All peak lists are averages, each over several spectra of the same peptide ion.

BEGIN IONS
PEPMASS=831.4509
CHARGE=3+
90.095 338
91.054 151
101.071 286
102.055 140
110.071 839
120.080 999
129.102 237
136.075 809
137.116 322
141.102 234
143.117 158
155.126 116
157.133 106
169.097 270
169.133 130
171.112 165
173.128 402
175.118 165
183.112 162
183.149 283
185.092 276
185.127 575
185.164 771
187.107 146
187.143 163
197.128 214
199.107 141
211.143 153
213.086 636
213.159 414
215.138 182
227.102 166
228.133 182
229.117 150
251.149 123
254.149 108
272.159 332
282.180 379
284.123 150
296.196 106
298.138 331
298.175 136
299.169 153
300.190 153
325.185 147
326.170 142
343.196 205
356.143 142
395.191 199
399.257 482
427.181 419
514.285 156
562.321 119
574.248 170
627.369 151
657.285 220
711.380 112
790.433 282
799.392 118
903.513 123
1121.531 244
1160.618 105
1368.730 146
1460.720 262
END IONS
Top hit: VLSLAAVQLHGNEEQLYIDTLR(+10) (confidence 99%)
Monoisotopic mass: 2491.3310 Da
Backbone bonds with an ion: 11 of 21
Order not fixed by the main ion series: V1-L2, L4-L9, G11-E13, E14-Q15, T20-L21
Peak annotations: 185.127 y1, 399.257 y3, 514.285 y4, 627.369 y5, 790.433 y6, 903.513 y7, 1160.618 y9, 1460.720 y12, 799.392 y13^2+, 213.159 b2, 300.190 b3, 282.180 b3-H2O, 185.164 a2, 254.149 internal SLA-H2O, 272.159 internal SLA, 299.169 internal AVQ, 343.196 internal SLAA, 101.071 Q immonium, 102.055 E immonium, 110.071 H immonium, 136.075 Y immonium

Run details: Sample species: Escherichia coli. Fragmentation technique: HCD.